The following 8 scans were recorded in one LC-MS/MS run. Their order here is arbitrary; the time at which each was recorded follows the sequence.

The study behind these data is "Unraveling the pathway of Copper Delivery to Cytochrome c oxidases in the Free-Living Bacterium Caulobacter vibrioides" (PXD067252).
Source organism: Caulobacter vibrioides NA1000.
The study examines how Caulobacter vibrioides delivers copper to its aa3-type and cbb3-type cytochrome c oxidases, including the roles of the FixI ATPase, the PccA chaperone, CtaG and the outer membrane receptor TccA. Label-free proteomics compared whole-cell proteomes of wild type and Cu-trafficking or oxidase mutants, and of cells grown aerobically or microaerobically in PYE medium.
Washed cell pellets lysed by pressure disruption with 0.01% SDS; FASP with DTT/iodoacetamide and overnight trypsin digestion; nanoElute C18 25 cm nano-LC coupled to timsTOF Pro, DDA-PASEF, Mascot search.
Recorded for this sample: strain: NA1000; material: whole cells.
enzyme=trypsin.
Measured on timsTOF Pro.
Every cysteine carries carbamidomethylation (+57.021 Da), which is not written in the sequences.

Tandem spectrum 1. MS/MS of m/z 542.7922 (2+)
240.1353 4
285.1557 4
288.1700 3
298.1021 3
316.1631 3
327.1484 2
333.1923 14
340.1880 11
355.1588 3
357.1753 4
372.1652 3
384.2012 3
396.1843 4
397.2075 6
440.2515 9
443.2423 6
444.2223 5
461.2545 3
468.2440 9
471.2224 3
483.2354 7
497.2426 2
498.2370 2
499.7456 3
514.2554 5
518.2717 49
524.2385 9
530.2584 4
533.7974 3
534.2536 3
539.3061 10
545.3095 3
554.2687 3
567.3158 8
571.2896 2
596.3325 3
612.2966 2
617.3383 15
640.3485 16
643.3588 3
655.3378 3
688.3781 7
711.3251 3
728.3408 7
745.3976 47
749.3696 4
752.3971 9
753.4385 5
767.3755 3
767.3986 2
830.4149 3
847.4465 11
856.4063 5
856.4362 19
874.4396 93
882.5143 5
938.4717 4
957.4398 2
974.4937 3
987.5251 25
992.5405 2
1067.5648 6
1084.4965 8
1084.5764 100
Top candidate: PIEGAVGQWK
Certainty: 99%
Annotated peaks: 285.1557 is int(VGQ) | 316.1631 is y2-NH3 | 333.1923 is y2 | 340.1880 is b3 | 357.1753 is int(EGAV) | 372.1652 is int(GQW) | 397.2075 is b4 | 440.2515 is a5 | 443.2423 is y3-H2O | 444.2223 is y3-NH3 | 461.2545 is y3 | 468.2440 is b5 | 518.2717 is y4 | 567.3158 is b6 | 617.3383 is y5 | 688.3781 is y6 | 745.3976 is y7 | 752.3971 is b8 | 856.4362 is y8-H2O | 874.4396 is y8 | 938.4717 is b9 | 987.5251 is y9 | 1084.5764 is precursor
Retention time: 37.3 min

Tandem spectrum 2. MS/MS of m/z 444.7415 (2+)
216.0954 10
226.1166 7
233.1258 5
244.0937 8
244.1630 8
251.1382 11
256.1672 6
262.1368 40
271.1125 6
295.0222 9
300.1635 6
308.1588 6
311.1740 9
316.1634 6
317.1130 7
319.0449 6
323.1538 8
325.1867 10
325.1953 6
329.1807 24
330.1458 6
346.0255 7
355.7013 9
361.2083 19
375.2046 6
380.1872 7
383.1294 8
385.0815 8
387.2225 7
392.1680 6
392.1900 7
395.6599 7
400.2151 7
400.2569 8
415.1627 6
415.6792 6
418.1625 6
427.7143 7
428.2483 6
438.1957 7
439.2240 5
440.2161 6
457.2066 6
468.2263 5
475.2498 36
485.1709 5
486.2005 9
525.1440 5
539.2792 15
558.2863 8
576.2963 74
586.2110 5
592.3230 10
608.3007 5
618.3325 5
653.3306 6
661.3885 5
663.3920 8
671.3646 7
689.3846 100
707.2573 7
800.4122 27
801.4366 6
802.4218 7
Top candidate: AQITNVDK
Certainty: 99%
Annotated peaks: 216.0954 is int(TN) | 262.1368 is y2 | 329.1807 is int(ITN) | 361.2083 is y3 | 400.2151 is y7-H2O^2 | 428.2483 is int(ITNV) | 475.2498 is y4 | 558.2863 is y5-H2O | 576.2963 is y5 | 671.3646 is y6-H2O | 689.3846 is y6 | 800.4122 is y7-NH3
Retention time: 21.8 min

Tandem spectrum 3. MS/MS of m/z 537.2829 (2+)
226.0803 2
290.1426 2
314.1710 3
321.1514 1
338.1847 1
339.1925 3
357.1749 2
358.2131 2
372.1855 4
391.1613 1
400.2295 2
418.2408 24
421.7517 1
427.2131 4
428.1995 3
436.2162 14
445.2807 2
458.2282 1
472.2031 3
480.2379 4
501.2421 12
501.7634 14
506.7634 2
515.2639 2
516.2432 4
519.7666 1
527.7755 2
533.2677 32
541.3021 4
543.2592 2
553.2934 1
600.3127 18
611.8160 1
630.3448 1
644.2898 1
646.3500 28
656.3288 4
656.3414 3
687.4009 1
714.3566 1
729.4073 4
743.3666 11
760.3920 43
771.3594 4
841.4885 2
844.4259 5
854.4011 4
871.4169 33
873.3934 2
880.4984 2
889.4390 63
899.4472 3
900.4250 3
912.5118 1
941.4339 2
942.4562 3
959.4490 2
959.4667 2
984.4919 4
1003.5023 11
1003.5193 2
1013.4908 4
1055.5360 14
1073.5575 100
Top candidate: ALENLDKDR
Certainty: 99%
Annotated peaks: 290.1426 is y2 | 314.1710 is b3 | 357.1749 is int(LEN) | 372.1855 is y6-NH3^2 | 400.2295 is y3-H2O | 418.2408 is y3 | 436.2162 is y7-H2O^2 | 472.2031 is int(ENLD) | 501.7634 is y8^2 | 515.2639 is y4-H2O | 516.2432 is y4-NH3 | 533.2677 is y4 | 541.3021 is b5 | 646.3500 is y5 | 656.3288 is b6 | 743.3666 is y6-NH3 | 760.3920 is y6 | 871.4169 is y7-H2O | 889.4390 is y7 | 899.4472 is b8 | 1073.5575 is precursor
Retention time: 20.4 min

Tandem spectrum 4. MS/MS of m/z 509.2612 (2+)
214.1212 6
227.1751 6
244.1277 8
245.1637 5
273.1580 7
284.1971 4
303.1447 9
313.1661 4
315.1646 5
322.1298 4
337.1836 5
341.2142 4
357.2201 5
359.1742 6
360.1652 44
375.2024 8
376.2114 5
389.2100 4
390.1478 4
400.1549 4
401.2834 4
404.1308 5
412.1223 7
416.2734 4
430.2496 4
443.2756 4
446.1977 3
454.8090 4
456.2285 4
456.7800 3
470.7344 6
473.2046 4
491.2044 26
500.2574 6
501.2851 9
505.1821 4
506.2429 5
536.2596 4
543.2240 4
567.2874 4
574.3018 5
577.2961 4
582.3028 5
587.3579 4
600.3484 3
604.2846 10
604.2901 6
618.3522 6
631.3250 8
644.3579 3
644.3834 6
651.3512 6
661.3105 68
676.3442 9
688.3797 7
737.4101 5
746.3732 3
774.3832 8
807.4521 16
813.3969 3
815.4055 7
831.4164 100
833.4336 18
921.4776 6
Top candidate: SVGLGLMGFH
Certainty: 99%
Annotated peaks: 244.1277 is b3 | 284.1971 is int(LGL) | 303.1447 is y2 | 359.1742 is int(GLMG) | 360.1652 is y3 | 491.2044 is y4 | 500.2574 is precursor-H2O^2 | 604.2901 is y5 | 661.3105 is y6 | 831.4164 is y8
Retention time: 40.6 min

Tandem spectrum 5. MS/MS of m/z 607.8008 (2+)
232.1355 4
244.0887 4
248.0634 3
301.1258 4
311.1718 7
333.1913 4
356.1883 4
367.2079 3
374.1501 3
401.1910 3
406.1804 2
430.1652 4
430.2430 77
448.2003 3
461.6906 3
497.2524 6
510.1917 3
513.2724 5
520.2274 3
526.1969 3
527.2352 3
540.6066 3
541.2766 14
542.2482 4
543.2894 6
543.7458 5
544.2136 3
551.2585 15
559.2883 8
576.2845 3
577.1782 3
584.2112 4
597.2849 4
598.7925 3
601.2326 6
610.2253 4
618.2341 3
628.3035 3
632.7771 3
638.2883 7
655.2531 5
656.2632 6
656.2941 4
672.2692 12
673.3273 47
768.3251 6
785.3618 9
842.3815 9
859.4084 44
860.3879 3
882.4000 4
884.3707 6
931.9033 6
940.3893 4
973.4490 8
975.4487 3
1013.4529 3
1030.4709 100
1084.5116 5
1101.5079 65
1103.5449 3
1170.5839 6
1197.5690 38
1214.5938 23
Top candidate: IAGNWNEPWK
Certainty: 99%
Annotated peaks: 301.1258 is int(NW) | 333.1913 is y2 | 356.1883 is b4 | 430.2430 is y3 | 541.2766 is y4-H2O | 542.2482 is y9-H2O^2 | 544.2136 is int(NWNE) | 551.2585 is y9^2 | 559.2883 is y4 | 598.7925 is precursor-H2O^2 | 656.2941 is y5-NH3 | 673.3273 is y5 | 768.3251 is b7-NH3 | 785.3618 is b7 | 842.3815 is y6-NH3 | 859.4084 is y6 | 882.4000 is b8 | 973.4490 is y7 | 1013.4529 is y8-NH3 | 1030.4709 is y8 | 1101.5079 is y9 | 1214.5938 is precursor
Retention time: 33.9 min

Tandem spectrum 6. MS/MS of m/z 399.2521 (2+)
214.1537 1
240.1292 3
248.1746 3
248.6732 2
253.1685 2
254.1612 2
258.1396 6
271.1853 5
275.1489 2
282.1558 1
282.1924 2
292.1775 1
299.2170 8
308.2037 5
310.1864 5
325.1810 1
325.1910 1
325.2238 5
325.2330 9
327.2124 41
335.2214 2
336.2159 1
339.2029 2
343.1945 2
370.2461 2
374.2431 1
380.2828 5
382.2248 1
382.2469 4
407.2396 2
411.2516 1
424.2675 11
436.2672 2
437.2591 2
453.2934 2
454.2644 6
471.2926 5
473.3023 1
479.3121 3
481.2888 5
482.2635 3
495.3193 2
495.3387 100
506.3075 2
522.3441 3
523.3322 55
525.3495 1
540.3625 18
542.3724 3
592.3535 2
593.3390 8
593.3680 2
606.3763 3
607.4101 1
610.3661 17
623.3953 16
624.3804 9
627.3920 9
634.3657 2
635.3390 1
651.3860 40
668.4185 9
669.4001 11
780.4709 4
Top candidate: GIRPVQK
Certainty: 98%
Annotated peaks: 253.1685 is b5-H2O^2 | 254.1612 is int(RP) | 299.2170 is a3 | 310.1864 is b3-NH3 | 327.2124 is b3 | 374.2431 is y3 | 407.2396 is b4-NH3 | 424.2675 is b4 | 454.2644 is y4-NH3 | 471.2926 is y4 | 481.2888 is int(RPVQ) | 495.3387 is a5 | 506.3075 is b5-NH3 | 523.3322 is b5 | 610.3661 is y5-NH3 | 623.3953 is a6 | 627.3920 is y5 | 634.3657 is b6-NH3 | 651.3860 is b6
Retention time: 33.6 min

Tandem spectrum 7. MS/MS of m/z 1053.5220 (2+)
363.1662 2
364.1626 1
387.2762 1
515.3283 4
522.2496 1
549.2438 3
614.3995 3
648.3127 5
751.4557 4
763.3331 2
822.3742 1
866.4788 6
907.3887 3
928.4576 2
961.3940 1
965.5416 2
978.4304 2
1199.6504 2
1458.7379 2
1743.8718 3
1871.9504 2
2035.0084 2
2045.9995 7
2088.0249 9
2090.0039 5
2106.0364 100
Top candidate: AYQWVDGSAYVN(deam)HVQLVR
Certainty: 99%
Annotated peaks: 363.1662 is b3 | 387.2762 is y3 | 515.3283 is y4 | 549.2438 is b4 | 614.3995 is y5 | 648.3127 is b5 | 751.4557 is y6 | 763.3331 is b6 | 866.4788 is y7 | 907.3887 is b8 | 961.3940 is b9-NH3 | 965.5416 is y8 | 978.4304 is b9 | 1199.6504 is y10 | 1458.7379 is y13 | 1743.8718 is y15 | 1871.9504 is y16 | 2035.0084 is y17 | 2106.0364 is precursor
Retention time: 37.0 min

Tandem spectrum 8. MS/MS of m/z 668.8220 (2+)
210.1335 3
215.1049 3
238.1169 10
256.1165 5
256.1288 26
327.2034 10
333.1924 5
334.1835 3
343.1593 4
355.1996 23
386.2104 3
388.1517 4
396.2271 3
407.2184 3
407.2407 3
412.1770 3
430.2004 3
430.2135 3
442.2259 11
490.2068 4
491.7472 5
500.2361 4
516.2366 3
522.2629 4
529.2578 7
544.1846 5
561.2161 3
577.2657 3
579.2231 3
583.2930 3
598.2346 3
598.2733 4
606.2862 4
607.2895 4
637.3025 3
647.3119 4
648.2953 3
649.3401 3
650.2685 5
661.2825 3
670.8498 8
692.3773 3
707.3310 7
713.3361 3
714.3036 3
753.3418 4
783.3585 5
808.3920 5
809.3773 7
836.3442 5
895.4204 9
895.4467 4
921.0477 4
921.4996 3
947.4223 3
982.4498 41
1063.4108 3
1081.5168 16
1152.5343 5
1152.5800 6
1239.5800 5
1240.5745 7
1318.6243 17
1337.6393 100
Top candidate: PSAVSSTTSDAWK
Certainty: 99%
Annotated peaks: 238.1169 is b3-H2O | 256.1288 is b3 | 327.2034 is a4 | 333.1924 is y2 | 355.1996 is b4 | 442.2259 is b5 | 529.2578 is b6 | 606.2862 is y5 | 707.3310 is y6 | 713.3361 is b8-H2O | 808.3920 is y7 | 895.4204 is y8 | 982.4498 is y9 | 1081.5168 is y10 | 1152.5343 is y11 | 1239.5800 is y12 | 1240.5745 is y12 13C
Retention time: 25.6 min